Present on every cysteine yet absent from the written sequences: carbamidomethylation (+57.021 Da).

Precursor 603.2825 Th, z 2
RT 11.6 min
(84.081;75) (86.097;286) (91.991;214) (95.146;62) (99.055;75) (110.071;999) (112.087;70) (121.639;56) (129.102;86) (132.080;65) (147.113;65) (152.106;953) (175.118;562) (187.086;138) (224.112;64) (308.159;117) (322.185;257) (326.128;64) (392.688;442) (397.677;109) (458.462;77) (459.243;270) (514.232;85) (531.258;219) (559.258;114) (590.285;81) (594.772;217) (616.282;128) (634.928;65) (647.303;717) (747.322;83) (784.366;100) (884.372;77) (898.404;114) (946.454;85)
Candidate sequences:
* [Gln->pyro-Glu]-QK[Crotonyl]NHGMHFR 0.99
Modified residues: cyclisation to pyroglutamate on the N-terminus and crotonylation on K2; Formula: C53H76N18O13S; Theoretical neutral mass: 1204.5560 Da; Precursor mass error: -4.6 ppm; Explained intensity: 61%; Backbone bonds with an ion: 7 of 8; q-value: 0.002; Residues the ladder does not order: Q1-K2
Fragment ions:
(84.081;75) [?] (86.097;286) [?] (91.991;214) [?] (95.146;62) [?] (99.055;75) [?] (110.071;999) [Imm-H] (112.087;70) [Imm-R-NH3] (121.639;56) [?] (129.102;86) [?] (132.080;65) [?] (147.113;65) [?] (152.106;953) [?] (175.118;562) [y1] (187.086;138) [?] (224.112;64) [?] (308.159;117) [b2] (322.185;257) [y2] (326.128;64) [internal HGM] (392.688;442) [y6^2+] (397.677;109) [?] (458.462;77) [?] (459.243;270) [y3] (514.232;85) [?] (531.258;219) [?] (559.258;114) [b4] (590.285;81) [y4] (594.772;217) [parent-NH3^2+] (616.282;128) [b5] (634.928;65) [?] (647.303;717) [y5] (747.322;83) [b6] (784.366;100) [y6] (884.372;77) [b7] (898.404;114) [y7] (946.454;85) [?]

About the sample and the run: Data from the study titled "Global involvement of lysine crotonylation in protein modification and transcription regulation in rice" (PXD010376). The sample was obtained from Oryza sativa. Proteolytic enzyme: trypsin. Note that the data were acquired on Q Exactive with HCD fragmentation.